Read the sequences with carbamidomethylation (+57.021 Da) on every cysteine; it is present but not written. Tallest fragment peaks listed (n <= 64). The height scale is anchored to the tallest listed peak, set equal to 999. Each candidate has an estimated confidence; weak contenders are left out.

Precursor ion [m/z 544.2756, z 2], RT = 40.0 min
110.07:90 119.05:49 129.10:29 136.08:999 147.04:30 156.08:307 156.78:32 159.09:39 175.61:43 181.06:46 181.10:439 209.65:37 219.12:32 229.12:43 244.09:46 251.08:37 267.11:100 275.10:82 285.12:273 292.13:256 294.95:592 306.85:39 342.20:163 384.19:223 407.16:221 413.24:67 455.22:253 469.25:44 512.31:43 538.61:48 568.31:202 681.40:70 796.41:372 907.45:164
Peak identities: 156.08 = y1+, 285.12 = y2+, 384.19 = y3+, 455.22 = y4+, 568.31 = y5+, 681.40 = y6+, 796.41 = y7+, 292.13 = b2+, 407.16 = b3+, 267.11 = y2-H2O+, 907.45 = y8-NH3+, 275.10 = b2-NH3+, 229.12 = internal DL, 244.09 = internal QD, 342.20 = internal DLL, 413.24 = internal DLLA, 110.07 = imm H, 136.08 = imm Y
Peptide: YQDLLAVEH
Confidence: confident, 99%
Calculated mass: 1086.5346 Da
Mass error: +1.9 ppm
Cleavages seen: 7 of 8
Protein: SET domain-containing protein 9 (SETD9, Q8NE22)
Location: 86-94
Measured neutral mass: 1086.537 Da
Residues whose order the peaks leave open: Y1-Q2

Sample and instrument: Material from Homo sapiens was analysed. Fragmentation by HCD.